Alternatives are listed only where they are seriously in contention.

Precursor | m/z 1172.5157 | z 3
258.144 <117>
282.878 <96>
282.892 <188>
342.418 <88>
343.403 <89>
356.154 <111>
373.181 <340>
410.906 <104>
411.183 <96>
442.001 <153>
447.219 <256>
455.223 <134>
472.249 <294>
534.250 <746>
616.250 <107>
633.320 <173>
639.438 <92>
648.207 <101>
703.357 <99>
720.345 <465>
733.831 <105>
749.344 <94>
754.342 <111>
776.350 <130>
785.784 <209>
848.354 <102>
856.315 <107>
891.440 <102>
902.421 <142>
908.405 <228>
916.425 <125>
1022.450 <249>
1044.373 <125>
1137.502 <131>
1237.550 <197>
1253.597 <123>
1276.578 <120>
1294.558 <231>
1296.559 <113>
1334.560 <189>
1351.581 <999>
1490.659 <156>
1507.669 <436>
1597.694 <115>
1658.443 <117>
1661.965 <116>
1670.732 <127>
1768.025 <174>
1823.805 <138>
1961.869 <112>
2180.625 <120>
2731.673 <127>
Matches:
* NTRVSYASDGLDGM[Oxidation]AGSFYGVGGTNNGMSVSGNEK [90%]
Precursor mass error: -3.2 ppm; Explained intensity: 53%; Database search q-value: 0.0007; Organism: Sparus aurata; Observed mass: 3514.525 Da; Stretches of unproven order: N1-A15, G16-F18, G20-V21, T24-N25, G27-M28, G32-K35
Fragment ions:
447.219: y4
534.250: y5
633.320: y6
720.345: y7
908.405: y9
1022.450: y10
1237.550: y12
1294.558: y13
1351.581: y14
1507.669: y16
754.342: y16 2+
1670.732: y17
1961.869: y20
258.144: y2-H2O
1276.578: y13-H2O
1334.560: y14-NH3
1490.659: y16-NH3
703.357: b6-H2O

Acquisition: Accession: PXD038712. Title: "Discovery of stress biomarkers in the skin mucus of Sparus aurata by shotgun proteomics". The sample is from Sparus aurata. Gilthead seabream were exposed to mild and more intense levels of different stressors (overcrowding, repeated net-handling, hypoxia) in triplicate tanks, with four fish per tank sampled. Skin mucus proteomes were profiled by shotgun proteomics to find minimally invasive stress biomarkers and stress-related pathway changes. Proteins were proteolysed with trypsin. Acquisition was done on Q Exactive.